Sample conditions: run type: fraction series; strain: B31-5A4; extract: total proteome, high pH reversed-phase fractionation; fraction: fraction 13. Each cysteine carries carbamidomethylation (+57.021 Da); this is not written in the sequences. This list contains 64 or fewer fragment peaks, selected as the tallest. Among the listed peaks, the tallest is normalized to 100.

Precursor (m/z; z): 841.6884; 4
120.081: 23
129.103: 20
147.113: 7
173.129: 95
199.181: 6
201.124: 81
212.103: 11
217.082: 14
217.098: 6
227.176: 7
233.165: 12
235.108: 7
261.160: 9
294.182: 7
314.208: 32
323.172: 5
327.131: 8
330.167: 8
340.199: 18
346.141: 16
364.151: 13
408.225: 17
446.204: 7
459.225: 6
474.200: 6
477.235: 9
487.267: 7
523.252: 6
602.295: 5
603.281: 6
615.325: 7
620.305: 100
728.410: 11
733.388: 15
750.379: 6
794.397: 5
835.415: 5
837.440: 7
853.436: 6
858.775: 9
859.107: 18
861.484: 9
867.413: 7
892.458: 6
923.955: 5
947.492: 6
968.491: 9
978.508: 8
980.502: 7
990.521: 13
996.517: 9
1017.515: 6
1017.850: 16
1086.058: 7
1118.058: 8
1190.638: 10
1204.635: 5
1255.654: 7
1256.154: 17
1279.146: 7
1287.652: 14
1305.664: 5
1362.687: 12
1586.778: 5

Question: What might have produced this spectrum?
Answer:
* SLLFSELPNKFQIIM[Oxidation]SHGDSIEKIPDNFK 99%

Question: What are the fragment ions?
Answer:
120.08	imm. F
129.10	y1-H2O
147.11	y1
173.13	a2
199.18	LL-CO internal
201.12	b2
212.10	PN internal
217.08	SE internal
217.10	FS-H2O internal
227.18	LL internal
233.17	LF-CO internal
235.11	FS internal
261.16	LF internal
294.18	y2
314.21	b3
327.13	PDN internal
330.17	SEL internal
340.20	PNK internal
346.14	FSE-H2O internal
364.15	FSE internal
408.23	y3
474.20	PDNF internal
477.24	LFSE internal
487.27	PNKF internal
523.25	y4
602.30	y5-H2O
603.28	y5-NH3
615.33	PNKFQ internal
620.31	y5
728.41	PNKFQI internal
733.39	y6
750.38	y13(2+)
835.42	y15-CH4SO(2+)
837.44	p-NH3(4+)
858.78	y22(3+)
859.11	y22(3+) iso1
861.48	y7
867.41	y15(2+)
923.96	y16(2+)
968.49	y25(3+)
980.50	y17(2+)
990.52	y8
1017.52	y26(3+)
1017.85	y26(3+) iso1
1086.06	y19-CH4SO(2+)
1118.06	y19(2+)
1190.64	y10
1255.65	y22-CH4SO(2+)
1256.15	y22-CH4SO(2+) iso1
1279.15	y22-NH3(2+)
1287.65	y22(2+)
1305.66	y11
1362.69	y12
1586.78	y14

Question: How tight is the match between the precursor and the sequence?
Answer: Calc. m/z 841.6878, error +0.7 ppm.